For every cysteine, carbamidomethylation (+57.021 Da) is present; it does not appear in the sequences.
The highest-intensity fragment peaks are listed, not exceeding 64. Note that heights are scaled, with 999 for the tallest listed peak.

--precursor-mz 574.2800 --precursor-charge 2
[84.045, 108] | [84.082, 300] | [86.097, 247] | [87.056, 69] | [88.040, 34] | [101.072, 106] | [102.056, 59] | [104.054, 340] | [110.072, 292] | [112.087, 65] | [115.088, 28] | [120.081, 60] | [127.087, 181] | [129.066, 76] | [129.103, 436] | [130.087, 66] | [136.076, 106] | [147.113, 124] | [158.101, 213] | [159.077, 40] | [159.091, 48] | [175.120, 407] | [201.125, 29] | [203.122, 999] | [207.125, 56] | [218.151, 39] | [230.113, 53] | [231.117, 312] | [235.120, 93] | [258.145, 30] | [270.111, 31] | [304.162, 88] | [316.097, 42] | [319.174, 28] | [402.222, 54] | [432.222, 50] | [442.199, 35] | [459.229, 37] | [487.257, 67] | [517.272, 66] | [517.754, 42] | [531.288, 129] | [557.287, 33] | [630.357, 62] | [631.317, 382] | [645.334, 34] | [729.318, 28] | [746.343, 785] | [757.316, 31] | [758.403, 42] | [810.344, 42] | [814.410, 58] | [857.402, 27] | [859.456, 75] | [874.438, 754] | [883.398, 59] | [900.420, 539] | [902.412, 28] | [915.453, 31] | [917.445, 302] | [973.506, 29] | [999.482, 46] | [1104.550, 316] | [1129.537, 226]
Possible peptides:
1. MVK(carb)DNNVER (0.90)
Modifications: carbamylation on K3
Elemental formula: C45H78N16O17S
Theoretical neutral mass: 1146.5452 Da
Mass error: +0.3 ppm
Share of listed intensity explained: 49%
Bond coverage: 6 of 8
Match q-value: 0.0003
Observed mass: 1146.545 Da
What each peak is:
ion	m/z
immonium E-H2O	84.045
immonium N	87.056
immonium D	88.040
immonium E	102.056
immonium M	104.054
immonium R-NH3	112.087
y1	175.120
a2	203.122
b2	231.117
y2	304.162
b3	402.222
y7++	459.229
y4	517.272
y5	631.317
y6-NH3	729.318
y6	746.343
y7-NH3	900.420
y7	917.445
y8-NH3	999.482

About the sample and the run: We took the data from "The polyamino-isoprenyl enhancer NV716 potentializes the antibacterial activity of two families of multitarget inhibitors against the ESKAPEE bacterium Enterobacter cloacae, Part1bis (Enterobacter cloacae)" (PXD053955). Biological source: Enterobacter cloacae. Recorded for this sample: strain: ATCC 23355; material: cell lysate; extract: streptavidin enrichment of click-labelled proteins. Protease used: trypsin. The mass spectrometer was Q Exactive Plus. Multiply charged fragments may be listed at their singly charged m/z, since the data were charge-deconvoluted.